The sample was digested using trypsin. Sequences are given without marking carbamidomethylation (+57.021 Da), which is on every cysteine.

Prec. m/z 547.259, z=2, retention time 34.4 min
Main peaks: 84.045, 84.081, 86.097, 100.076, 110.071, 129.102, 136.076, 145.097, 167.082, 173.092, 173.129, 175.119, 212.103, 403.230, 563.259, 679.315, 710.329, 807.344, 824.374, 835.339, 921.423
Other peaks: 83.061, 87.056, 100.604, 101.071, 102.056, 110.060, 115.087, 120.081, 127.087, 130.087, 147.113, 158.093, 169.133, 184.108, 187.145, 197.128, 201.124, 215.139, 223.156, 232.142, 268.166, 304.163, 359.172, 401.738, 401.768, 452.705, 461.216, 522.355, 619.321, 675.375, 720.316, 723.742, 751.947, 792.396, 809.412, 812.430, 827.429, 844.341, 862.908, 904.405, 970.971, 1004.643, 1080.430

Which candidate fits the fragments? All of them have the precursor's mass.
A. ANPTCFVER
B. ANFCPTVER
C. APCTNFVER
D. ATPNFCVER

Best fit: D

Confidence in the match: firm
Peak identities: 84.045 (imm E-H2O) | 87.056 (imm N) | 102.056 (imm E) | 120.081 (imm F) | 145.097 (a2) | 158.093 (y1-NH3) | 173.092 (b2) | 175.119 (y1) | 184.108 (internal-PN-CO) | 212.103 (internal-PN) | 304.163 (y2) | 359.172 (internal-PNF) | 403.230 (y3) | 452.705 (y7-NH3^2) | 461.216 (y7^2) | 563.259 (y4) | 710.329 (y5) | 807.344 (y6-NH3) | 824.374 (y6) | 904.405 (y7-NH3) | 921.423 (y7)